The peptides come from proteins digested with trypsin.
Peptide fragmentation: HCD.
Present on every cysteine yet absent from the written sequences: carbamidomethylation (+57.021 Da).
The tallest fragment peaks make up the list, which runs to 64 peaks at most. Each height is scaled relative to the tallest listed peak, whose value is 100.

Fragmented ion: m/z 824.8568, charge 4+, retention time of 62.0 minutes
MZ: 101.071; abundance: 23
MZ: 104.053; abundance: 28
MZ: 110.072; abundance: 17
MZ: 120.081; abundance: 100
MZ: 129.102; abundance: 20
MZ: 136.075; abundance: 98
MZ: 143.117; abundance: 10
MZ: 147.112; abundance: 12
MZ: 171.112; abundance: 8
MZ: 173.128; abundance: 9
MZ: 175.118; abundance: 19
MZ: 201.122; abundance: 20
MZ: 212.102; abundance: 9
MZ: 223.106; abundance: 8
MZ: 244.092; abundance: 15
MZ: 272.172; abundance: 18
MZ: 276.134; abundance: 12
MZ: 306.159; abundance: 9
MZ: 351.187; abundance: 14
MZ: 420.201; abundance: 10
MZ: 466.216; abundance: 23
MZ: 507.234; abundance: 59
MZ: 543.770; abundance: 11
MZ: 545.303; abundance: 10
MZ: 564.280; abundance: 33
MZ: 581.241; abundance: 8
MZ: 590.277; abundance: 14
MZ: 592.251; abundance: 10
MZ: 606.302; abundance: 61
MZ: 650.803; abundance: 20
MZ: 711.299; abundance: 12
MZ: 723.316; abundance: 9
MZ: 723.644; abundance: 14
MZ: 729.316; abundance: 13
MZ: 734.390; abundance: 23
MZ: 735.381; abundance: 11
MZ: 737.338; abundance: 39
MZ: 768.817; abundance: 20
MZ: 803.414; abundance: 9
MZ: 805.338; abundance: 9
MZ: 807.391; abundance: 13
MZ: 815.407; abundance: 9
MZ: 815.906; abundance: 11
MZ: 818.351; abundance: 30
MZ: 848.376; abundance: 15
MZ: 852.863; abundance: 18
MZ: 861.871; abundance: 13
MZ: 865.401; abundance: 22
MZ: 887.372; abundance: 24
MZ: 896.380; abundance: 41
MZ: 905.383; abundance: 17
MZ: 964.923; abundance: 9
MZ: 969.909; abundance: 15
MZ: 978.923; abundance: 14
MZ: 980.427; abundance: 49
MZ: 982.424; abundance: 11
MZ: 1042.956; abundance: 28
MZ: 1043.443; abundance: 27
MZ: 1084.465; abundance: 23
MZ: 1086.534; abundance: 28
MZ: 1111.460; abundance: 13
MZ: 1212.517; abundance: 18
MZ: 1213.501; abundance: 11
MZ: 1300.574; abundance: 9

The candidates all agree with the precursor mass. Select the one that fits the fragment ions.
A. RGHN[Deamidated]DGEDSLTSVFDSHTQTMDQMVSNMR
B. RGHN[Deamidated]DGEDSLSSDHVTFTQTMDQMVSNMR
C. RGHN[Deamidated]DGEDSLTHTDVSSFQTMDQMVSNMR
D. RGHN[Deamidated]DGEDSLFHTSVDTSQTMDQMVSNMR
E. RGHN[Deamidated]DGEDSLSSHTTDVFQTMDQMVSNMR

C.

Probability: 0.99
Matched peaks:
immonium F: 120.081
y5: 606.302
y4: 507.234
y8: 980.427
b17-H2O++: 896.380
y6: 737.338
b15++: 818.351
immonium M: 104.053
b19++: 1042.956
b4: 466.216
immonium Q: 101.071
b20-H2O++: 1084.465
y7: 865.401
b14++: 768.817
int(SL): 201.122
y1: 175.118
b16-H2O++: 852.863
y10: 1212.517
b17++: 905.383
immonium H: 110.072
y7-NH3: 848.376
int(DQ): 244.092
b18-H2O++: 969.909
b3: 351.187
b18++: 978.923
b16++: 861.871
y9: 1111.460
b20+++: 729.316
int(FQ): 276.134
b13++: 711.299
y3: 420.201
b11++: 592.251
y2: 306.159
int(SL-CO): 173.128
b5: 581.241